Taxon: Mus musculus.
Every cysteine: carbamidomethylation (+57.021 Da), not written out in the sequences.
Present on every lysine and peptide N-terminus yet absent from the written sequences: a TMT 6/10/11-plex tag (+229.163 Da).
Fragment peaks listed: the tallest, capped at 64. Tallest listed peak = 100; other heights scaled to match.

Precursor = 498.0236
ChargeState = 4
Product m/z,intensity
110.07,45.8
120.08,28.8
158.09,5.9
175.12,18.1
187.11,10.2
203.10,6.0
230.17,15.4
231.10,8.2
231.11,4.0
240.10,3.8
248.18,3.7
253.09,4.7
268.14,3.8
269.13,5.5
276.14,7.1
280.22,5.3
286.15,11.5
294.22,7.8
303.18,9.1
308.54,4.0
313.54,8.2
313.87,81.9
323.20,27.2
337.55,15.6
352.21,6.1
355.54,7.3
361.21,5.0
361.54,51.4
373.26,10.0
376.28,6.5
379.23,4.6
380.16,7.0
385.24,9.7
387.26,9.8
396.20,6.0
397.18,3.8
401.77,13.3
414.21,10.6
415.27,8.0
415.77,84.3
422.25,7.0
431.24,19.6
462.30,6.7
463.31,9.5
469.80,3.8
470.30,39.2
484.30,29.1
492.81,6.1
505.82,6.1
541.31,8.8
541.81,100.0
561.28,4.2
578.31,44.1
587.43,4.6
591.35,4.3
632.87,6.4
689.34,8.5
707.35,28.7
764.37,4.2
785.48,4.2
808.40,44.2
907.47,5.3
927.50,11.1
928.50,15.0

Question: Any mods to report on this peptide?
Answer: Reportable modification: yes; deamidation on N5.

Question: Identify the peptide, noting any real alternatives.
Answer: KWGHN[+0.9840]VTEFQQR
Estimated confidence: near certain

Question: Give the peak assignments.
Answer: 110.07 [imm(H)], 120.08 [imm(F)], 158.09 [y(1)-NH3], 175.12 [y(1)], 203.10 [int TE-CO], 230.17 [tag ion], 231.10 [int TE], 253.09 [int HN[+0.9840]], 276.14 [int FQ], 286.15 [y(2)-NH3], 294.22 [b(1)++], 303.18 [y(2)], 323.20 [b(4)+++], 361.54 [b(5)+++], 387.26 [b(2)++], 414.21 [y(3)-NH3], 415.77 [b(3)++], 431.24 [y(3)], 484.30 [b(4)++], 541.81 [b(5)++], 561.28 [y(4)-NH3], 578.31 [y(4)], 587.43 [b(1)], 591.35 [b(6)++], 632.87 [b(7)-H2O++], 689.34 [y(5)-H2O], 707.35 [y(5)], 808.40 [y(6)], 907.47 [y(7)]

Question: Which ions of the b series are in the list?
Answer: b1, b2, b3, b4, b5 and b6.

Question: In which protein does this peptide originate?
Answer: ERO1-like protein alpha (Ero1a, Q8R180), residues 272 to 283.

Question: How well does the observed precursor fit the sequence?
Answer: Expected m/z 498.0231; deviation +1.0 ppm.